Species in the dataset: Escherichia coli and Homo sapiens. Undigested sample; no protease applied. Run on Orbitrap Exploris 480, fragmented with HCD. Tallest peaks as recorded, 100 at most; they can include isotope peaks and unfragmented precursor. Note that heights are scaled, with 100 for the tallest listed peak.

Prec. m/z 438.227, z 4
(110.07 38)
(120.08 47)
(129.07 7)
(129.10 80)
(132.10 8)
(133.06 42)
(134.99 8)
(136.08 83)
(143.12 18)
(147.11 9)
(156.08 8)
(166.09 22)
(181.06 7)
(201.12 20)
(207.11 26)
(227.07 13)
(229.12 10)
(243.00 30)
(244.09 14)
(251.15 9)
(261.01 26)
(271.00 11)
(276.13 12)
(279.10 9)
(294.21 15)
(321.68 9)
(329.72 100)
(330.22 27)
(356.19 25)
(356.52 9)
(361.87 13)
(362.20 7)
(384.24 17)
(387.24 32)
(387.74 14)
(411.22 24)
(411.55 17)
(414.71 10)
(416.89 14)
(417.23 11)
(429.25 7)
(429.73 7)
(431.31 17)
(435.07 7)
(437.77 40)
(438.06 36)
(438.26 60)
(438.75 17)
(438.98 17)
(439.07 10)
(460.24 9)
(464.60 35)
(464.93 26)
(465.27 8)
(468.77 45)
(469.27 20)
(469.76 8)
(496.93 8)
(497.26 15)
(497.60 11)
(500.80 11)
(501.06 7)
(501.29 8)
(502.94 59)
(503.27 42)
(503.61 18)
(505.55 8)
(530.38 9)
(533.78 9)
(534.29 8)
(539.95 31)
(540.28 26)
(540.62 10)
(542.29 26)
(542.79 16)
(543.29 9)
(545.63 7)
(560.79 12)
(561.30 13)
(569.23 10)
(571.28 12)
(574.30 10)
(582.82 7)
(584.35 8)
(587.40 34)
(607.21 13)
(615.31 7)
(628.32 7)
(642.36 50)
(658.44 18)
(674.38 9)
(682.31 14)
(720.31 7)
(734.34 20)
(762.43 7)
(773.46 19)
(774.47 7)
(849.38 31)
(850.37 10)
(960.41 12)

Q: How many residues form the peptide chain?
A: It has 15 residues.

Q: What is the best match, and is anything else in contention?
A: DQDARDLYDAGVKRK
Match probability: 0.99

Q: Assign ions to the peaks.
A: 129.10 = y(1)-H2O, 136.08 = imm(Y), 147.11 = y(1), 227.07 = b(2)-NH3, 244.09 = b(2), 294.21 = y(5)(2+), 329.72 = y(6)(2+), 330.22 = y(6)(2+) 13C, 387.24 = y(7)(2+), 387.74 = y(7)(2+) 13C, 431.31 = y(3), 464.60 = y(12)(3+), 464.93 = y(12)(3+) 13C, 465.27 = y(12)(3+) 13C2, 468.77 = y(8)(2+), 469.27 = y(8)(2+) 13C, 502.94 = y(13)(3+), 503.27 = y(13)(3+) 13C, 503.61 = y(13)(3+) 13C2, 530.38 = y(4), 545.63 = y(14)(3+), 569.23 = b(5)-NH3, 582.82 = y(10)(2+), 587.40 = y(5), 658.44 = y(6), 773.46 = y(7), 960.41 = b(8)-NH3